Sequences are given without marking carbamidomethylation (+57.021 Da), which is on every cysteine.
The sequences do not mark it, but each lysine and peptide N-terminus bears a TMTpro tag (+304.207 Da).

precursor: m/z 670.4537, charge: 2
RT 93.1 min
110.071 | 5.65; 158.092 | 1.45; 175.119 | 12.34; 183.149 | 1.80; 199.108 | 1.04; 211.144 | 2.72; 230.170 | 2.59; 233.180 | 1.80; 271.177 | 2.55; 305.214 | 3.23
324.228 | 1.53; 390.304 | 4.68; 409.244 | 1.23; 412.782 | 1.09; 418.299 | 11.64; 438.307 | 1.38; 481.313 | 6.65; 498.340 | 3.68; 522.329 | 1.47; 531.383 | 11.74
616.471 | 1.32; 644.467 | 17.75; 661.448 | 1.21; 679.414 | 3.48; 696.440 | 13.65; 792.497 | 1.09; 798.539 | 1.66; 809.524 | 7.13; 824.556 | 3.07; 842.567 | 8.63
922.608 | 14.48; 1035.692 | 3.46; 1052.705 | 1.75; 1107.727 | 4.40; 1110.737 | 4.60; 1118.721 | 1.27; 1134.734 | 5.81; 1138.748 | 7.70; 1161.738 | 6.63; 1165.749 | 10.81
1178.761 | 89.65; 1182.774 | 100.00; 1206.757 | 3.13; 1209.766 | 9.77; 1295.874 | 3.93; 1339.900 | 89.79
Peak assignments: 175.119 y1, 498.340 y4, 696.440 y6, 809.524 y7, 922.608 y8, 418.299 b1, 531.383 b2, 644.467 b3, 842.567 b5, 1052.705 b7, 158.092 y1-NH3, 271.177 y2-NH3, 481.313 y4-NH3, 679.414 y6-NH3, 792.497 y7-NH3, 824.556 b5-H2O, 390.304 a1, 616.471 a3, 661.448 prec-H2O^2, 1339.900 prec, 324.228 internal LLP, 409.244 internal LPTP, 522.329 internal PTPLL, 305.214 intact tag
Ranked matches: {"LLLPTPLLR": "99%"}
Modifications: only the fixed ones; Precursor error: +0.4 ppm; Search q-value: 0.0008; Source protein: Phospholipid phosphatase related 2 (Plppr2, F1LR33); Position in protein: 414-422; Residues whose order the peaks leave open: P4-T5, P6-L7

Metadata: The sample material stems from Rattus norvegicus. Sample details: material: hippocampus; time: aged (70 weeks old at start); tmt mix: ethanol gavage and water gavage rats; fraction: 6. The digestion used trypsin. Data were collected on Q Exactive HF.